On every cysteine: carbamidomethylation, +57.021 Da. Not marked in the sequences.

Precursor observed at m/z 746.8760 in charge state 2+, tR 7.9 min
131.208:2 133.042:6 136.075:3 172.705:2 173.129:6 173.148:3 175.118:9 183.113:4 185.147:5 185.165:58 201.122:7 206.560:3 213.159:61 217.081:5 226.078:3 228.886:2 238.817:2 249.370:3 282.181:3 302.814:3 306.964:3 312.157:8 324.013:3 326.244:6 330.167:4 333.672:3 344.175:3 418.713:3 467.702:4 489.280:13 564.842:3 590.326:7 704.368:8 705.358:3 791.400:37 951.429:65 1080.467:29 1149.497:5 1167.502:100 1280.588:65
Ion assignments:
m/z 133.04: immonium C(cam)
m/z 173.13: internal-LS-28
m/z 175.12: y1
m/z 183.11: internal-LS-18
m/z 185.17: a2
m/z 201.12: internal-LS
m/z 213.16: b2
m/z 217.08: internal-SE
m/z 312.16: internal-LSE-18
m/z 326.24: b3
m/z 330.17: internal-LSE
m/z 344.18: y7-17^2
m/z 467.70: y9-17^2
m/z 489.28: y5
m/z 590.33: y6
m/z 704.37: y7
m/z 791.40: y8
m/z 951.43: y9
m/z 1080.47: y10
m/z 1149.50: y11-18
m/z 1167.50: y11
m/z 1280.59: y12
Likeliest peptide: LVLSECSNTGGSLR
Confidence: 99%
Calculated mass: 1491.7351 Da
Intensity explained: 91%
Bond coverage: 9 of 13
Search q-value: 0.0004
Residues the ladder does not order: L1-V2, G10-L13

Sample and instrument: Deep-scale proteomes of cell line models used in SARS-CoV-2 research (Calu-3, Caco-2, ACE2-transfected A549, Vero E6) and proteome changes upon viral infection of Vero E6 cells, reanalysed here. Proteolysis was carried out with trypsin. Measurements were performed with Orbitrap Fusion Lumos as the instrument.